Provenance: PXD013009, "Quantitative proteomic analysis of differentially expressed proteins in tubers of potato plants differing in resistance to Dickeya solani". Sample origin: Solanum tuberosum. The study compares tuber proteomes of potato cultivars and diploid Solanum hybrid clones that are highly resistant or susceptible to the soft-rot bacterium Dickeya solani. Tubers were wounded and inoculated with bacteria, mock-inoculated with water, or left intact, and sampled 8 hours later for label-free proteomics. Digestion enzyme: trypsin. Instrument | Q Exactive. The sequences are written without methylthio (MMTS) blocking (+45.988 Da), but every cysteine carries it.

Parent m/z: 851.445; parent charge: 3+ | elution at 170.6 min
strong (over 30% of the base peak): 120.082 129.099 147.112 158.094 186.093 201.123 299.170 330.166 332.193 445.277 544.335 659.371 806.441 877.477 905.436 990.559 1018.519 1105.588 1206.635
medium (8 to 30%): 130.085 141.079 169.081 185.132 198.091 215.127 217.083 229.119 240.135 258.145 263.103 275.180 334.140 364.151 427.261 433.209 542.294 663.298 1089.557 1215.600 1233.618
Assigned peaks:
mz,ion
147.112,y1 +K
332.193,y3 +GQ
445.277,y4 +L
659.371,y6 +DV
806.441,y7 +F
877.477,y8 +A
990.559,y9 +I
1105.588,y10 +D
1206.635,y11 +T
542.294,b5
905.436,b8 +FTD
1018.519,b9 +L
1089.557,b10 +A
1233.618,b12 +GS
130.085,y1-NH3
258.145,y2-NH3
1215.600,b12-H2O
201.123,internal-SL
217.083,internal-TD
229.119,internal-LD
263.103,internal-DF
299.170,internal-NAL
330.166,internal-TDL
334.140,internal-AFD
364.151,internal-DFT
433.209,internal-AFDV
120.082,immonium F
Match: KNALDFTDLAGSLTDIAFDVLGQK
ID confidence: very strong, 99%
Chemical formula: C114H182N28O38
Theoretical neutral mass: 2551.3170 Da
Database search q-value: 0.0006
Source protein: Lipoxygenase (O49150)
Taxon: Solanum tuberosum
Order taken from the database: K1-D5, F6-D8, G11-S12, D19-V20, G22-Q23